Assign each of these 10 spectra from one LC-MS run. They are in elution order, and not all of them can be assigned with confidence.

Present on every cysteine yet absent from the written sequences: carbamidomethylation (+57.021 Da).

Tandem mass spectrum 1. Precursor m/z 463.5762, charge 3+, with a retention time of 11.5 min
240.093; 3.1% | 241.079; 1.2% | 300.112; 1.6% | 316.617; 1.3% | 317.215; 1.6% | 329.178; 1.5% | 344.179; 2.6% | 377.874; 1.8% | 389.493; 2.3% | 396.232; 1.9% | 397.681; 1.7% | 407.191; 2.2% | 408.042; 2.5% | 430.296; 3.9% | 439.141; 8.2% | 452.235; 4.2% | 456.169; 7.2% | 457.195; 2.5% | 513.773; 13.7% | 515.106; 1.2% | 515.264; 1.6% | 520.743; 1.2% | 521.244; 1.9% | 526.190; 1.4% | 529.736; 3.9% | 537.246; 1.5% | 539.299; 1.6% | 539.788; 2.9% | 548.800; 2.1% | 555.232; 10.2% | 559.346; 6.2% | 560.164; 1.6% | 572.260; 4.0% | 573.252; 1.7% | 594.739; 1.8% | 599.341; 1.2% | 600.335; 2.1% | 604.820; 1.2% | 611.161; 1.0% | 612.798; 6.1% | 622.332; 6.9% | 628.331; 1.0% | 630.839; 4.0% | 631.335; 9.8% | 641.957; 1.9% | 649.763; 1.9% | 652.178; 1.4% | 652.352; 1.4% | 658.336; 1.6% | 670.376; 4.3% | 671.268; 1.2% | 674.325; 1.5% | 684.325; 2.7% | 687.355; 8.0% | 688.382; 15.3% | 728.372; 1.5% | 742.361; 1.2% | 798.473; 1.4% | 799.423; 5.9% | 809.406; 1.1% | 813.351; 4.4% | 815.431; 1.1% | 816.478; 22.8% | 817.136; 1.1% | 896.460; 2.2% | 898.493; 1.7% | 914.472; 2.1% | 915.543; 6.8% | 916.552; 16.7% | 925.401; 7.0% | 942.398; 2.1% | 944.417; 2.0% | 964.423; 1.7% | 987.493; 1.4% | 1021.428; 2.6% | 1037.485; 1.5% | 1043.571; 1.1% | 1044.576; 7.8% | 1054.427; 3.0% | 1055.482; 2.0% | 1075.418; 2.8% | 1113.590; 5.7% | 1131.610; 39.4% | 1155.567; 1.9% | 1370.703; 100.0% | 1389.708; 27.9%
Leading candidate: QESEVKEELVAK
Reliability: 99%
Modifications: none
Precursor error: -9.1 ppm
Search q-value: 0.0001
Matched peaks: y10 at 1131.610, y7 at 816.478, y6 at 688.382, b5-H2O at 555.232, y9 at 1044.576, b4-H2O at 456.169, y11-NH3 2+ at 622.332, y8 at 915.543, y5 at 559.346, b11-H2O 2+ at 612.798, y10-H2O at 1113.590, b7-NH3 at 813.351, y6-H2O at 670.376, y11 2+ at 630.839, y4 at 430.296, b2-H2O at 240.093, b6-NH3 at 684.325, b7-NH3 2+ at 407.191, b8-NH3 at 942.398, b9-NH3 at 1055.482, y10 3+ at 377.874, b5 at 573.252, y3 at 317.215, y7-H2O at 798.473, b2-NH3 at 241.079

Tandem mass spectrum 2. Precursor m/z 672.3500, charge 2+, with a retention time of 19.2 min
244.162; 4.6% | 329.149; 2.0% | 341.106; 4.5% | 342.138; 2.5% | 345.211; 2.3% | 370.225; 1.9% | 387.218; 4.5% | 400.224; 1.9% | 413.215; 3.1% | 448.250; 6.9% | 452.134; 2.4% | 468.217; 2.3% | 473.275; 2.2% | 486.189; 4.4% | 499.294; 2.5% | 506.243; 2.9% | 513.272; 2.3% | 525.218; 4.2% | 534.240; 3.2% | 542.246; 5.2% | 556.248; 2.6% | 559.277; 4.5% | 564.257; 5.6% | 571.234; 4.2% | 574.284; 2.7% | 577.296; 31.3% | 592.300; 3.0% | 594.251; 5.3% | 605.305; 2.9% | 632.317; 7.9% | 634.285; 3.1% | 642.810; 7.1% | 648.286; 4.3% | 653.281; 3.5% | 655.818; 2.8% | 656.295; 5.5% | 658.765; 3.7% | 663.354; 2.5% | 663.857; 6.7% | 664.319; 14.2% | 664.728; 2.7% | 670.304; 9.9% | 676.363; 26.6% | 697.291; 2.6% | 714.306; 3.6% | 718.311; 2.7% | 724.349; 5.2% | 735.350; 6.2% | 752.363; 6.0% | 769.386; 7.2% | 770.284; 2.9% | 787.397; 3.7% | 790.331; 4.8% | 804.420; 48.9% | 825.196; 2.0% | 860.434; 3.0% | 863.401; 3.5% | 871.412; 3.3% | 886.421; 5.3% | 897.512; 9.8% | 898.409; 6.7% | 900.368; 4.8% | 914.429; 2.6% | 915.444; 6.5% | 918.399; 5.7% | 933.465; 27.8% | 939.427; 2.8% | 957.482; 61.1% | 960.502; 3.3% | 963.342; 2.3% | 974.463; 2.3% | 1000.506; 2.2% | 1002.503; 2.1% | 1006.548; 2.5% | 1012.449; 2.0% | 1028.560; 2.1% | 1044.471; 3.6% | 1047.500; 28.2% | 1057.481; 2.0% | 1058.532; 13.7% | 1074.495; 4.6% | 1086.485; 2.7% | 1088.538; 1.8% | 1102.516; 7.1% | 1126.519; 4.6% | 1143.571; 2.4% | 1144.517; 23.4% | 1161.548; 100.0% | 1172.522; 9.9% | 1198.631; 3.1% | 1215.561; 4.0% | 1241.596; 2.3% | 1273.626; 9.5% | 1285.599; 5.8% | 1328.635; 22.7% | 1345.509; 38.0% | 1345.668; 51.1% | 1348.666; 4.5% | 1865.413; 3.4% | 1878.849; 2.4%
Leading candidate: TALTPEVDATPTK
Reliability: 55%
Matched peaks: y9 at 957.482, y11-H2O 2+ at 577.296, y10 at 1058.532, y6 at 632.317, b4 at 387.218, y8 at 860.434, precursor-H2O 2+ at 663.354, y5-H2O at 499.294, y3 at 345.211
Likely co-fragmented peptide: AINNEQVEGFPK [z=2] - y2 at 244.162, y4 at 448.250, y6 at 676.363, y7 at 804.420, y8 at 933.465, y9 at 1047.500, b10 at 1102.516, y10 at 1161.548

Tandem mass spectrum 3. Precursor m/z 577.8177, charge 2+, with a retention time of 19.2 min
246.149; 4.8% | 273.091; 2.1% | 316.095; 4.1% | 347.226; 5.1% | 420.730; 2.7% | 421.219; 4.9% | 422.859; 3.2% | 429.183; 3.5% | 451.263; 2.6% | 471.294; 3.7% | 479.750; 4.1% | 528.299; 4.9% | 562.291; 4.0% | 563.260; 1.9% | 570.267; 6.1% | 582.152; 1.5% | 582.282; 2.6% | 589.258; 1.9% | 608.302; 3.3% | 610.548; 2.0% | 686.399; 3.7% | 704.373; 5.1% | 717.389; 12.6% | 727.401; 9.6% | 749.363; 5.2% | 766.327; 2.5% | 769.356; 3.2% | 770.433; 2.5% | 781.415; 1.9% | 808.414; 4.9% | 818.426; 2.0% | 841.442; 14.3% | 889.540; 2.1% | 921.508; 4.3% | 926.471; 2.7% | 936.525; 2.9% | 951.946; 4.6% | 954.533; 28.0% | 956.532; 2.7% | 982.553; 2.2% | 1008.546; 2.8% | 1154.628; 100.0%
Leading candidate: TVIHELDLSK
Reliability: 95%
Modifications: none
Precursor error: -11.6 ppm
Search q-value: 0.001
Matched peaks: precursor at 1154.628, y8 at 954.533, y7 at 841.442, y3 at 347.226, y6 at 704.373, y7 2+ at 421.219, b7 at 808.414, b8 at 921.508, b5-H2O at 562.291, y8-H2O at 936.525, b9 at 1008.546, b4 at 451.263

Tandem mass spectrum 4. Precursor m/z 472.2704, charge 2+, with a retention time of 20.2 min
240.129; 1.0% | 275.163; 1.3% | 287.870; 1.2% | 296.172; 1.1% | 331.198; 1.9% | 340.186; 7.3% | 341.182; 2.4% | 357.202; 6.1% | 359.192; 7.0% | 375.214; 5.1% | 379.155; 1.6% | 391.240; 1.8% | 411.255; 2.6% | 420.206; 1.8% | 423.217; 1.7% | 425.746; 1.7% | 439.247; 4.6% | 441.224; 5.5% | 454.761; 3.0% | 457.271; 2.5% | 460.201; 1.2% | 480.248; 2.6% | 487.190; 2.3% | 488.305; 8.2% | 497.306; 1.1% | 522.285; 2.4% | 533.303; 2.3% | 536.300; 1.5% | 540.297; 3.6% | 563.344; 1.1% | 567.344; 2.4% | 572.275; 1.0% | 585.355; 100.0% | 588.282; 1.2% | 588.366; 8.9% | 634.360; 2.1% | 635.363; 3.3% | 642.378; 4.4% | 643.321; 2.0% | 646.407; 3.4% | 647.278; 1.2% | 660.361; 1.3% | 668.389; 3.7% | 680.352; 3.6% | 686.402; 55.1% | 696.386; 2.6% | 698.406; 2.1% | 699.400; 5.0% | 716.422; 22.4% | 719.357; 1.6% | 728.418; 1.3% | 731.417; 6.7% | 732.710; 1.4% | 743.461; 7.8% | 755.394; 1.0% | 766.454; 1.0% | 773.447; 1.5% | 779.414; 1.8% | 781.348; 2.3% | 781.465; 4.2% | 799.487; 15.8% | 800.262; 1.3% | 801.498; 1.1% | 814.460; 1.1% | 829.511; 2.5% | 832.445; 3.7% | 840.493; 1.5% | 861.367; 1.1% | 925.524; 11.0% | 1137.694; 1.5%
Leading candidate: GSLTPIEVK
Reliability: 90%
Modifications: none
Precursor error: -13.1 ppm
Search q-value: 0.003
Matched peaks: y5 at 585.355, y6 at 686.402, y7 at 799.487, y4 at 488.305, PIE internal at 340.186, b4 at 359.192, y7-H2O at 781.465, y6-H2O at 668.389, b7-H2O at 680.352, y5-H2O at 567.344, b4-H2O at 341.182, a4 at 331.198, b8-H2O at 779.414, y7-H2O 2+ at 391.240, b3-H2O at 240.129

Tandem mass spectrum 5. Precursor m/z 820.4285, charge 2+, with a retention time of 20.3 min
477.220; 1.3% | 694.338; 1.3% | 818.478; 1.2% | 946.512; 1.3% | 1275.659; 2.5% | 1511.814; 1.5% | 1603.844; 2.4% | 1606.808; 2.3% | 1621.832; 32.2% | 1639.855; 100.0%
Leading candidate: QHVETVQNLETTLK
Reliability: 90%
Modifications: none
Precursor error: -9.3 ppm
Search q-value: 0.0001
Matched peaks: precursor at 1639.855, y11 at 1275.659, y13 at 1511.814, y8 at 946.512, b6 at 694.338, y7 at 818.478

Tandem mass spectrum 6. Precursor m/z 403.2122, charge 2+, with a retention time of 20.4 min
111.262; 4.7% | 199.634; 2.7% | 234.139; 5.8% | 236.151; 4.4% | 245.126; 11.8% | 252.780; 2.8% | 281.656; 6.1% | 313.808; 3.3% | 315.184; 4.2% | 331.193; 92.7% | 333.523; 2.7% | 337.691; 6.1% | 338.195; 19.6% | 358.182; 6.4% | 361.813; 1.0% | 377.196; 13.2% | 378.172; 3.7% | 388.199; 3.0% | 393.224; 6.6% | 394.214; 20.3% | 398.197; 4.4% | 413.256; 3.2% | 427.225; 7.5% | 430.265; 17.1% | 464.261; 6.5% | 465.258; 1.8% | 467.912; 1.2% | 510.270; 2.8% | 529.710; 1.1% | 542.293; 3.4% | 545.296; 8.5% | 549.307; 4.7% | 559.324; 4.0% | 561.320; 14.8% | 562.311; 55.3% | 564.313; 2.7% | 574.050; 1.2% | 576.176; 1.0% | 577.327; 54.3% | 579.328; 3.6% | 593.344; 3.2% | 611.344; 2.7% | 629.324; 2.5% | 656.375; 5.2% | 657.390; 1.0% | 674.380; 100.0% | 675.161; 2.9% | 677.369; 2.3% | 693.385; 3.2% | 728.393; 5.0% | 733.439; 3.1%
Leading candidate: MPFVPSK
Reliability: 80%
Matched peaks: y6 at 674.380, y3 at 331.193, y5 at 577.327, y4 at 430.265, PF internal at 245.126, y6 2+ at 337.691, y2 at 234.139, y6-H2O at 656.375, y5-H2O at 559.324

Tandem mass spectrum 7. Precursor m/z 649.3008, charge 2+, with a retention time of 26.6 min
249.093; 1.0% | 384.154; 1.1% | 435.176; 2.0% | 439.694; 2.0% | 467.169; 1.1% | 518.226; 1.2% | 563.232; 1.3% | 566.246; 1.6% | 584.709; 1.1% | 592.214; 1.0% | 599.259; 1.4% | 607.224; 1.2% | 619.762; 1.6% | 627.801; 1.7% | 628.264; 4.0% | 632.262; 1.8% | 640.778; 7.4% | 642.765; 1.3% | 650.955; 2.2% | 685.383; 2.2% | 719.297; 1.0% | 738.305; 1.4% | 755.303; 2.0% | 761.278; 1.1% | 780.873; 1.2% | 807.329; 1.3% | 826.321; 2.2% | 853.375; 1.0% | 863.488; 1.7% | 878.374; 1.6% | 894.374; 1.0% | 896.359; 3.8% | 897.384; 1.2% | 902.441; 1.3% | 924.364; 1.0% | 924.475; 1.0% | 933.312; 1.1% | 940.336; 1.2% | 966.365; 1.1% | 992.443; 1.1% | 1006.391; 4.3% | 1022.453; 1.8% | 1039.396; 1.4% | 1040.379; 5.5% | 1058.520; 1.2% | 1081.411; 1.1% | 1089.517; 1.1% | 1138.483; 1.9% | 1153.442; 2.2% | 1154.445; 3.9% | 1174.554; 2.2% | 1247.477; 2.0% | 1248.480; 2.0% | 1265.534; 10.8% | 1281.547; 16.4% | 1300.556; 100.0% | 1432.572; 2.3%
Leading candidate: no confident match

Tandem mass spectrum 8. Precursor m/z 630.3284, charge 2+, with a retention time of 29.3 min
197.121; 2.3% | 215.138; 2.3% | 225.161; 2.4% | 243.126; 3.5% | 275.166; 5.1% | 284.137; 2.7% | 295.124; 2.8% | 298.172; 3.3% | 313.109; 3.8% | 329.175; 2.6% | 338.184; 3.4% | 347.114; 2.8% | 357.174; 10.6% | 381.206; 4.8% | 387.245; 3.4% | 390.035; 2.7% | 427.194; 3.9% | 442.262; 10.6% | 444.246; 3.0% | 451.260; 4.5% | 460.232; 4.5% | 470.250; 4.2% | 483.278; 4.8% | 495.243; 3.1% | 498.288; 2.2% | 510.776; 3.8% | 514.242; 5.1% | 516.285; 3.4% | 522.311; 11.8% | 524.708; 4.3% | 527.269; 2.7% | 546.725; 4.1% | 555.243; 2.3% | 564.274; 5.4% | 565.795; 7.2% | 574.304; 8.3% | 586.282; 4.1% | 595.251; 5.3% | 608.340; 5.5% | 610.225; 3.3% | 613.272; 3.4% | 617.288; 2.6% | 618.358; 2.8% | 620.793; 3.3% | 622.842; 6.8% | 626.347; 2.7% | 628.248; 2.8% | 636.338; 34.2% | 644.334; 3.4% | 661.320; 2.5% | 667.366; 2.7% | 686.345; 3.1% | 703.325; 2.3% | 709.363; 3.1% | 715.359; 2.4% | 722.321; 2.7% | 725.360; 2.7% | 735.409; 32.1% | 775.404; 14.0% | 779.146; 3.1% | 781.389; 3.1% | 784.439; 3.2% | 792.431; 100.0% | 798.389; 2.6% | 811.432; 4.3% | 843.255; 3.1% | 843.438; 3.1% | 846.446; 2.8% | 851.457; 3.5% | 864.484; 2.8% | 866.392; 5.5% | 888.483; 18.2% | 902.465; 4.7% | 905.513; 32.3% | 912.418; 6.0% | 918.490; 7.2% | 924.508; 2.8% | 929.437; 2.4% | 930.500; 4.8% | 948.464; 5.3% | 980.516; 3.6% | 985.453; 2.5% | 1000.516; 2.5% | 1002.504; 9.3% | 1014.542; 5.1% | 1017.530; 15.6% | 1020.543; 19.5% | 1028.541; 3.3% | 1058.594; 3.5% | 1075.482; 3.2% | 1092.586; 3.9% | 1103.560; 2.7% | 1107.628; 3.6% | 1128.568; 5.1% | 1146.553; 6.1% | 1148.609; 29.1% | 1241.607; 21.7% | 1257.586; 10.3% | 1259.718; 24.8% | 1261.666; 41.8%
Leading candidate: IEEINSWLQK
Reliability: 80%
Matched peaks: y7 at 888.483, y8 at 1017.530, y6 at 775.404, y9 at 1146.553, y2 at 275.166, y9-H2O at 1128.568, y5-NH3 at 644.334, b6 at 686.345, y8-NH3 at 1000.516, a2 at 215.138

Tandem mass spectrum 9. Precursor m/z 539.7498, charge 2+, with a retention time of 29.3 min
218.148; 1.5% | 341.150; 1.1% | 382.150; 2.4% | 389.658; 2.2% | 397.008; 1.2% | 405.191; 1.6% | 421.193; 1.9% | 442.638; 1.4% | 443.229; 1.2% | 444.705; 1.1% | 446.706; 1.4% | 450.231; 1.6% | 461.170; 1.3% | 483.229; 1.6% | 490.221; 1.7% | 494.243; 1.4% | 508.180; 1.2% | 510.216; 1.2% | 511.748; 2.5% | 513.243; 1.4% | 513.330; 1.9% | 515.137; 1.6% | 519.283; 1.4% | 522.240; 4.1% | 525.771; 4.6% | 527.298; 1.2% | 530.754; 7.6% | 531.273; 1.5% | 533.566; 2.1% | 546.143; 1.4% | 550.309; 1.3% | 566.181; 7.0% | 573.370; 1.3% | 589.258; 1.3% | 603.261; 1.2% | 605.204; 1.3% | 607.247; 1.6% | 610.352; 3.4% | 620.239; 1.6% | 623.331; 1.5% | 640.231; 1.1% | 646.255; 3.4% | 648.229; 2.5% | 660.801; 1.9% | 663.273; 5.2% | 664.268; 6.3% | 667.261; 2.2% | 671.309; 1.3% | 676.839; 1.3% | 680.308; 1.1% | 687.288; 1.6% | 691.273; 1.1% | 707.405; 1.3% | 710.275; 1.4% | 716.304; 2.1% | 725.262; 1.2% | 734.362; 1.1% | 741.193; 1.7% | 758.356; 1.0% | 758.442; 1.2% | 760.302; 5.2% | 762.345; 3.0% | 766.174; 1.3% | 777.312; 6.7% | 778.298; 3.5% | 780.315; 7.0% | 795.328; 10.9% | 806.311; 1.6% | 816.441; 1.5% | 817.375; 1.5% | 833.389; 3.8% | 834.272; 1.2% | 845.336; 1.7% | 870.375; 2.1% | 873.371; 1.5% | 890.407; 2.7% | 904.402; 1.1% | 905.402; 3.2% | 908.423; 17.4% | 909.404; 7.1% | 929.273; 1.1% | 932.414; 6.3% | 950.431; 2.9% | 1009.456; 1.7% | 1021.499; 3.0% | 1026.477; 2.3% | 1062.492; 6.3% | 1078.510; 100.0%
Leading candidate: no peptide assigned

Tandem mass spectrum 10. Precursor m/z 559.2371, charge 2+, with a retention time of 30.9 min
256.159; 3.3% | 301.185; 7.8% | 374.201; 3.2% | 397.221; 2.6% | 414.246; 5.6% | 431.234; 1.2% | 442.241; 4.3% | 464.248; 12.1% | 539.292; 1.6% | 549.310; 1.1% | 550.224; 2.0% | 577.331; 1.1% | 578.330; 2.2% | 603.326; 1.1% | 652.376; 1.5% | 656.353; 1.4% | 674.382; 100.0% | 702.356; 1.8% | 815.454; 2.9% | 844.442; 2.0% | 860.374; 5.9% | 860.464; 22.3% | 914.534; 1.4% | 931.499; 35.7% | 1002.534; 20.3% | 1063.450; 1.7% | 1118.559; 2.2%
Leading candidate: unassigned

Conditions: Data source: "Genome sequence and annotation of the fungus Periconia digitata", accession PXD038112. The sample under study is from Periconia digitata. Sample details: strain: Y3 (CNCM I-4278); material: mycelium. Protein cleavage by trypsin. For these measurements the instrument was timsTOF Pro.